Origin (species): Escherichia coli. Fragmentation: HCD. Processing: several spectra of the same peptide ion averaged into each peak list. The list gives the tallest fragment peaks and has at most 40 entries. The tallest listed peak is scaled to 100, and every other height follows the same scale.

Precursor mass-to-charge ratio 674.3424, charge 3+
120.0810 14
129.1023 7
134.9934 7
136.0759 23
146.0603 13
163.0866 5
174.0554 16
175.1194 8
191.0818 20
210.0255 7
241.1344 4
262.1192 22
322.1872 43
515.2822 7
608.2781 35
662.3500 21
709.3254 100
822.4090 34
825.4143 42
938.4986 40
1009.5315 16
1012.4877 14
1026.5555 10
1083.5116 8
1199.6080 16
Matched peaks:
120.0810	immonium F
136.0759	immonium Y
175.1194	y1
262.1192	int. AW(kyn)
322.1872	y2
515.2822	b5
608.2781	y5
662.3500	b6
709.3254	y6
822.4090	y7
825.4143	b7
938.4986	b8
1009.5315	b9
1012.4877	y8
1083.5116	y9
1199.6080	b10
Top candidate: KGDTLFYIAW(kyn)ITGNDFR - 0.99
Mods: oxidation to kynurenine on W10 | Chemical formula: C94H137N23O27 | Monoisotopic mass: 2020.0054 Da | Residues whose order the peaks leave open: K1-L5, G13-D15